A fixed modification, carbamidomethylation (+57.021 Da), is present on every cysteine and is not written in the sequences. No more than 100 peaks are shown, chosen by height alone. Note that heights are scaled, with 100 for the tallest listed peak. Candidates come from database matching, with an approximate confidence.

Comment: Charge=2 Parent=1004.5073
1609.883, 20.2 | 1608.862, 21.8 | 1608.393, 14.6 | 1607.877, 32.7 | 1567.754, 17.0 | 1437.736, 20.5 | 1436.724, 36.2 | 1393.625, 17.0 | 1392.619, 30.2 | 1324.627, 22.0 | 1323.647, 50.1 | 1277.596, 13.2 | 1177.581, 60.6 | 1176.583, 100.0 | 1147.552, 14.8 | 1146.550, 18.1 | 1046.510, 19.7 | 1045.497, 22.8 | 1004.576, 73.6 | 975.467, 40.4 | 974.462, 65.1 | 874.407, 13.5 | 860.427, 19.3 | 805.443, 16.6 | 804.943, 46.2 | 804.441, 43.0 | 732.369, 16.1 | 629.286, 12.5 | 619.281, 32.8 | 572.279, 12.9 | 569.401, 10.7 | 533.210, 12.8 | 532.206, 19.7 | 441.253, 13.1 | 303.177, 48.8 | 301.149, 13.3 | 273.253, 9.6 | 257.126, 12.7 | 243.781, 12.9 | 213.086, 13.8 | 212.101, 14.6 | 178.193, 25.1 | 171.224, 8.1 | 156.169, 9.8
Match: AIQQMLFPNQEFSWLR (confidence 0.90)
Share of listed intensity explained: 27%
From protein: Sodium-coupled neutral amino acid transporter 3 (SLC38A3, Q99624)
Protein positions: 391-406
Species: Homo sapiens
Annotated peaks: b4 441.253, b5 572.279, y9 1176.583, y9 13C 1177.581, y10 1323.647, y11 1436.724, y11 13C 1437.736, y12 1567.754

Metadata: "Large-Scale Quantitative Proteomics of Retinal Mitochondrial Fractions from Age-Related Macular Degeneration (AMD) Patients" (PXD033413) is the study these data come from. The biological source of the sample is Homo sapiens. Conditions of this sample: material: retinal pigment epithelium, organelle-enriched fraction; clinical group: no AMD (Minnesota Grading System stage 1). enzyme=trypsin. Spectra from Orbitrap Fusion Lumos.